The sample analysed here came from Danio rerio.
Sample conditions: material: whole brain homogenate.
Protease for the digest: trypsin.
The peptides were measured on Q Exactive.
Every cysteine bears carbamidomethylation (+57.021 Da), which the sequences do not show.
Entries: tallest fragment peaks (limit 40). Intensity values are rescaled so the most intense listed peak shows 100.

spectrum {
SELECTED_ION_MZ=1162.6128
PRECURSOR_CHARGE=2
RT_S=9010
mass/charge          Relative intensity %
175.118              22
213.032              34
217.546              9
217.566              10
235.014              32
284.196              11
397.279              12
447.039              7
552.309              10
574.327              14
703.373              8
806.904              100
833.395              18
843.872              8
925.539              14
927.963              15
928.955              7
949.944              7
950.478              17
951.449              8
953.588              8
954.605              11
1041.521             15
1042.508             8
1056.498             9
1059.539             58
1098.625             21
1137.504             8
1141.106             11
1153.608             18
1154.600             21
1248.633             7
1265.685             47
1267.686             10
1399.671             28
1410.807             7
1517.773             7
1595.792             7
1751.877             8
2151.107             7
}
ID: VAIIVTDGRPQDQVEEVSAAAR
Match probability: 0.90
Lower-ranked matches: nothing close
Mods: none
Elemental formula: C98H166N30O35
Explained intensity: 53%
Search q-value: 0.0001
Protein's organism: Danio rerio
Residues the ladder does not order: V1-I3, V5-D7, G8-R9, P10-D12, Q13-E15, V17-A21
Peak annotations: 175.118 -> y1 | 284.196 -> b3 | 397.279 -> b4 | 574.327 -> y6 | 703.373 -> y7 | 806.904 -> y15++ | 925.539 -> b9 | 1041.521 -> y10-H2O | 1042.508 -> y10-NH3 | 1059.539 -> y10 | 1153.608 -> p-H2O++ | 1265.685 -> b12 | 1399.671 -> y13 | 1595.792 -> y15-NH3